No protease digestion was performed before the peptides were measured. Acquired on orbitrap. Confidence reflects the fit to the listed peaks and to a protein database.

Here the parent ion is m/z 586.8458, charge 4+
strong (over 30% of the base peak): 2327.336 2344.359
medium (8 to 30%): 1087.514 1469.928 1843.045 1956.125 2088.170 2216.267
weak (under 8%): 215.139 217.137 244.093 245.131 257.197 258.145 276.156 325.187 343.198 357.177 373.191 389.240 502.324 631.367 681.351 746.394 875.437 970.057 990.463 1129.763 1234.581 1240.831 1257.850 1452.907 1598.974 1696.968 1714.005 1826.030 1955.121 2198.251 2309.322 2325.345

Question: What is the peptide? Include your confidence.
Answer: KKKKKKNVKFPDEDEILEK (0.99)

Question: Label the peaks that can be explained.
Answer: b2 at 257.197 | y2-H2O at 258.145 | y2 at 276.156 | y3 at 389.240 | y4 at 502.324 | y5 at 631.367 | y6 at 746.394 | y7 at 875.437 | b16-NH3(2+) at 970.057 | y8 at 990.463 | y9 at 1087.514 | y10 at 1234.581 | b10-NH3 at 1240.831 | b10 at 1257.850 | b12-NH3 at 1452.907 | b12 at 1469.928 | b13 at 1598.974 | b14-NH3 at 1696.968 | b14 at 1714.005 | b15-NH3 at 1826.030 | b15 at 1843.045 | b16 at 1956.125 | y17 at 2088.170 | b18 at 2198.251 | y18 at 2216.267 | parent at 2344.359

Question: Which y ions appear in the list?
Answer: y2, y3, y4, y5, y6, y7, y8, y9, y10, y17 and y18.

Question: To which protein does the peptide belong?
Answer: Eukaryotic translation initiation factor 2 subunit 2 (EIF2S2, P20042), residues 124 to 142.